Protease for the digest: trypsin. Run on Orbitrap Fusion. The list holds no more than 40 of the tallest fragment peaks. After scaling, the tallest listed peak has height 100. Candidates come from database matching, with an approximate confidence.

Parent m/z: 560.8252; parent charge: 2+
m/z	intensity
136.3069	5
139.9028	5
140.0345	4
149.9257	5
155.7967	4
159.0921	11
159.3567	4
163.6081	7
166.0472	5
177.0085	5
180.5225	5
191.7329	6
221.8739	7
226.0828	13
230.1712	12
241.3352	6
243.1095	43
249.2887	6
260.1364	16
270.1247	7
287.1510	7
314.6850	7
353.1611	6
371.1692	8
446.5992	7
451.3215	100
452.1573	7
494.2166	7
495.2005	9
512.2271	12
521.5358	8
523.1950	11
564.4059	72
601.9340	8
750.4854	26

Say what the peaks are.
451.3215 y1
564.4059 y2
750.4854 y3
243.1095 b3
371.1692 b4
226.0828 b3-NH3
353.1611 b4-H2O
159.0921 Imm-W

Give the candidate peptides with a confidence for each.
{"GANQWIK(+304.21)": "high"}